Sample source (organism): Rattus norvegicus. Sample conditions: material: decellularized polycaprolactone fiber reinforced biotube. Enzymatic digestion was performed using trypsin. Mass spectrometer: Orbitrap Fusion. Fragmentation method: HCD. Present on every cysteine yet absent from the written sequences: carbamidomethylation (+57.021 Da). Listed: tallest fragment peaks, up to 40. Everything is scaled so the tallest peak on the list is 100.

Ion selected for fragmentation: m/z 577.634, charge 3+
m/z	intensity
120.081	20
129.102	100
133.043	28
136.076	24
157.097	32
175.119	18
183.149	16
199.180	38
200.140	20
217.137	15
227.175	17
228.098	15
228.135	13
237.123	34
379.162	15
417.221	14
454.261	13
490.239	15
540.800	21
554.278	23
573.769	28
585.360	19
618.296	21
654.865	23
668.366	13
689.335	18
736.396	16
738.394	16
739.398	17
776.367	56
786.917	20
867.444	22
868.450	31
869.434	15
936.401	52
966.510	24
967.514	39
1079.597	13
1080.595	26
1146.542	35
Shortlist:
#1 LLGSTIPLCSAQWER (99%)
Modifications: only the fixed ones; Formula: C76H123N21O23S; Theoretical neutral mass: 1729.8821 Da; Backbone bonds with an ion: 8 of 14; Protein's organism: Rattus norvegicus; Observed mass: 1729.880 Da; Stretches of unproven order: G3-I6, P7-L8, W13-E14
Fragment assignments: y6 = 776.367; y7 = 936.401; a2 = 199.180; y9 = 1146.542; imm. C(cam) = 133.043; y9++ = 573.769; y4 = 618.296; b6 = 585.360; y5 = 689.335; y1 = 175.119; b2 = 227.175; y3 = 490.239; b5-H2O = 454.261
Apparently also in the isolation window: GVTYNIIVEALHNQR, 3+, precursor 576.31. Ions: b2 = 157.097; y3 = 417.221; y4 = 554.278; y7 = 867.444; y8 = 966.510; y9 = 1079.597